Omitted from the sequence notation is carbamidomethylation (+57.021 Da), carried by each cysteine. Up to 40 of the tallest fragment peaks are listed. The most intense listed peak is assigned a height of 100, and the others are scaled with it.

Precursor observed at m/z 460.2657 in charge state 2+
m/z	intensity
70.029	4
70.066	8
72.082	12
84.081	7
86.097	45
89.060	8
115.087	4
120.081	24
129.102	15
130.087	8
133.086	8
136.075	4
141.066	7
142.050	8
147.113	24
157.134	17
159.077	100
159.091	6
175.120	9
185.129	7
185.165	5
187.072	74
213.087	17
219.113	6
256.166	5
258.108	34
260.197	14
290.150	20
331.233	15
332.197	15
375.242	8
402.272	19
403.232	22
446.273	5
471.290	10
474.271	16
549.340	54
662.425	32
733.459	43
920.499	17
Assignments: 147.113 -> y1 +K | 260.197 -> y2 +I | 331.233 -> y3 +A | 402.272 -> y4 +A | 549.340 -> y5 +F | 662.425 -> y6 +L | 733.459 -> y7 +A | 187.072 -> b2 +N[Deamidated]A | 258.108 -> b3 +A | 129.102 -> y1-H2O | 130.087 -> y1-NH3 | 159.077 -> a2 | 157.134 -> int. AL-CO | 185.129 -> int. AL | 219.113 -> int. FA | 256.166 -> int. AAL | 290.150 -> int. FAA | 332.197 -> int. ALF | 403.232 -> int. AALF | 84.081 -> imm K-NH3 | 86.097 -> imm L/I | 120.081 -> imm F
First choice: N[Deamidated]AALFAAIK, probability 0.98
Explained intensity: 79% | Backbone bonds with an ion: 7 of 8 | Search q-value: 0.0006 | Protein's organism: Sordaria macrospora | Residues the ladder does not order: N1-A2

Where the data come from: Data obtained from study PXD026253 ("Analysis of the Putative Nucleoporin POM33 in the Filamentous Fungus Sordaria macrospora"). Biological source: Sordaria macrospora. Sample conditions: material: mycelium; medium: biomalt maize medium (BMM), liquid; time: 3 days growth; extract: anti-TagRFP-T pulldown, in-gel tryptic digest. Protease: trypsin. Which instrument? Q Exactive HF. Multiply charged fragments may be listed at their singly charged m/z, since the data were charge-deconvoluted.